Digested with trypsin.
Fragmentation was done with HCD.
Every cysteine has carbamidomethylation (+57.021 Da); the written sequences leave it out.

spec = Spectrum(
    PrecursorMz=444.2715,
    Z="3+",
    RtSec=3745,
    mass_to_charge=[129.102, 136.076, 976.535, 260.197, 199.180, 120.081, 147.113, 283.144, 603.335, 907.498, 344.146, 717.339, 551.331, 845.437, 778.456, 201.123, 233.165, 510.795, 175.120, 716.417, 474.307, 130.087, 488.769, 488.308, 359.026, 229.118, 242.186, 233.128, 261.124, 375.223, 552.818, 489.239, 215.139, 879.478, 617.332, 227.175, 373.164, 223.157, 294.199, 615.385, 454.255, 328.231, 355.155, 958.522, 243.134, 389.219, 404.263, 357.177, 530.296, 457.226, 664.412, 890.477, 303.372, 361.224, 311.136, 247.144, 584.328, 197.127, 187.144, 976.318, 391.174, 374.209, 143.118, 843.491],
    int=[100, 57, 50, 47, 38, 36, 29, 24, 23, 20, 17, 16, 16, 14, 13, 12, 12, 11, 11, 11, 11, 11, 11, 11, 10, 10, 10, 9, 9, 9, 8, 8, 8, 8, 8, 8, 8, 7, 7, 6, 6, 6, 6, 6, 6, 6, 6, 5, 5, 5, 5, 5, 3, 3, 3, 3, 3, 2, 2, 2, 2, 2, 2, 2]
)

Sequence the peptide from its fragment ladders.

The 3+ precursor ion, m/z 444.2715, has neutral mass 1329.793 Da.

For the y series, read from the C-terminus and start from water plus a proton (19.018):
y1 147.113: +128.095 = K
y2 260.197: +113.084 = L/I
y3 375.223: +115.026 = D
y4 488.308: +113.085 = L/I
y5 603.335: +115.027 = D
y6 716.417: +113.082 = L/I
y7 879.478: +163.061 = Y
y8 976.535: +97.057 = P
Last y ion to MH+: 354.26 = residues not identified by this step

The b series goes from the N-terminus, and its starting value is a proton (1.007):
b2 227.175: +226.168 = maybe L/I + L/I
b ion 615.385: +388.210 = residues not identified by this step
b ion 843.491: +228.106 = tentatively D + L/I, or E + V, or M + P, order unknown

From b 227.175, y 976.535 and the neutral mass: 128.10 = K

Reading, N- to C-terminus: [226.168 Da]KPYLDLDLK (unresolved stretches are given as masses). Each L may be isoleucine.

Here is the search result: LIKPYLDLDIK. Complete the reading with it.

LI accounts for the 226.168 gap (calc. 226.168).
Whole peptide: calculated 1329.791 Da, measured 1329.793.

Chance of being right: 0.99
Assignments: 147.113 -> y1 | 260.197 -> y2 | 375.223 -> y3 | 488.308 -> y4 | 603.335 -> y5 | 716.417 -> y6 | 879.478 -> y7 | 976.535 -> y8 | 488.769 -> y8^2 | 552.818 -> y9^2 | 227.175 -> b2 | 615.385 -> b5 | 843.491 -> b7 | 129.102 -> y1-H2O | 130.087 -> y1-NH3 | 242.186 -> y2-H2O | 958.522 -> y8-H2O | 199.180 -> a2 | 201.123 -> int(LD-CO) | 229.118 -> int(LD) | 233.128 -> int(PY-CO) | 261.124 -> int(PY) | 344.146 -> int(DLD) | 374.209 -> int(PYL) | 389.219 -> int(KPY) | 457.226 -> int(LDLD) | 136.076 -> Y immonium